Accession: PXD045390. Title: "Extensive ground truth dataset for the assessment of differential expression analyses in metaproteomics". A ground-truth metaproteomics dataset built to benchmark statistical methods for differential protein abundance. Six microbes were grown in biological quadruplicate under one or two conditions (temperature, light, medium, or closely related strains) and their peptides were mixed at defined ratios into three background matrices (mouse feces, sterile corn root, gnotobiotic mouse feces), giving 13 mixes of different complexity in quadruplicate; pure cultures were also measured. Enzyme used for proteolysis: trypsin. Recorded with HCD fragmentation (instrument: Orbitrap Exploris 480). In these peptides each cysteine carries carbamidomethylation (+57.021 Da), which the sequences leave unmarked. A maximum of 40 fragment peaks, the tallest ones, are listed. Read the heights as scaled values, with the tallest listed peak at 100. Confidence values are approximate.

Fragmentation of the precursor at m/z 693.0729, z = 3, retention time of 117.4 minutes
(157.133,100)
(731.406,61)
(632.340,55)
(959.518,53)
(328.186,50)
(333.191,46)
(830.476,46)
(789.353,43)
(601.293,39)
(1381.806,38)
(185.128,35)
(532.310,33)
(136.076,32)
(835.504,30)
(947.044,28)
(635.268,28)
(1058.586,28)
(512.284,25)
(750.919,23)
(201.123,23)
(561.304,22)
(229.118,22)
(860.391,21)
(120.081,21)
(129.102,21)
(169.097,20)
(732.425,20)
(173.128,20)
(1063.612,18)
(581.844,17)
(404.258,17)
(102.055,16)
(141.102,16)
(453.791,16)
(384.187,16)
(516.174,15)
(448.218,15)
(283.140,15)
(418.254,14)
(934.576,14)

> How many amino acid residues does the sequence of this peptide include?
Its length is 19 residues.

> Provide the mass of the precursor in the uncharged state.
Evaluating 3 × (m/z − 1.00728) gives 2076.197 Da.

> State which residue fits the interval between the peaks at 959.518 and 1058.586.
That is a gap of 99.068, so it matches valine (V) (residue mass 99.068).

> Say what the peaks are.
102.055: immonium E
129.102: y1-H2O
141.102: int. PA-CO
157.133: a2
169.097: int. PA
185.128: b2
201.123: int. VE-CO
229.118: int. VE
283.140: int. PAN
328.186: int. VEV
333.191: y2
384.187: int. PANT
448.218: y3
512.284: int. PANTK
561.304: y4
632.340: y5
731.406: y6
830.476: y7
947.044: y17 2+
959.518: y8
1058.586: y9
1381.806: y12

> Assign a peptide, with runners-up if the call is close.
AIPANTKPLIVEVVALDWK, probability 0.99

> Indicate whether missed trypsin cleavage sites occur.
None were missed.

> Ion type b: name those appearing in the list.
b2.

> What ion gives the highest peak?
The peak at m/z 157.133 comes from a2, that is, the first 2 residues (AI), charge 1+, minus CO.